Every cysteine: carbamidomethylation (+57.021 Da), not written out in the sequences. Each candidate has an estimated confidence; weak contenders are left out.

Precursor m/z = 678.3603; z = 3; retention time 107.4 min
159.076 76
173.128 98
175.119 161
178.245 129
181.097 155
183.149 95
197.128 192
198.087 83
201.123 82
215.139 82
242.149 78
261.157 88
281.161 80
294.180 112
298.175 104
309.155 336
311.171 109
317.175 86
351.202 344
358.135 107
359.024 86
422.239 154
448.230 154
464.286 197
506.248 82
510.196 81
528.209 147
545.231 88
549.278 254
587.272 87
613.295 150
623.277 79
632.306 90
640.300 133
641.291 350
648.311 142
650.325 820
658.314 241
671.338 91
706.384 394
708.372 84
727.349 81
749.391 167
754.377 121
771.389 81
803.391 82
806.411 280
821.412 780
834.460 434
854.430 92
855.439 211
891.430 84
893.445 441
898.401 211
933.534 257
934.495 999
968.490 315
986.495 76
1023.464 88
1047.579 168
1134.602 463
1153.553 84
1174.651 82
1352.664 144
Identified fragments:
| m/z | ion |
|---|---|
| 934.495 | y8 |
| 821.412 | y7 |
| 1134.602 | y10 |
| 706.384 | y6 |
| 641.291 | b8-17 |
| 351.202 | y3 |
| 658.314 | b8 |
| 464.286 | y4 |
| 1047.579 | y9 |
| 528.209 | b7-17 |
| 640.300 | b8-18 |
| 754.377 | b9-17 |
| 294.180 | y2 |
| 358.135 | internal DNQ |
| 173.128 | internal SL-28 |
| 545.231 | b7 |
| 198.087 | b3-18 |
| 201.123 | internal SL |
| 771.389 | b9 |
| 242.149 | internal LQ |
| 159.076 | b2 |
| 986.495 | b11 |
Possible peptides:
#1 ASGNSGALLQSLLDNQIGFK (very high)
PTMs: none
Mass error: +0.1 ppm
Bonds covered: 12 of 19
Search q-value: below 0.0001
Protein match: Proteasome subunit beta (g.5526, A0A1B6EQR0)
Measured neutral mass: 2032.059 Da
Order taken from the database: A1-S2, G3-A7, N15-Q16, F19-K20

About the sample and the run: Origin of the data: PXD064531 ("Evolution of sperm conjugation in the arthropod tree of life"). Sample conditions: organism: Cuerna striata; material: spermatostyles (pooled from several males); extract: SDS-PAGE gel slice, in-gel tryptic digest; fraction: gel slice 2. The proteins had been digested by trypsin. The peptides were measured on Orbitrap Fusion Lumos.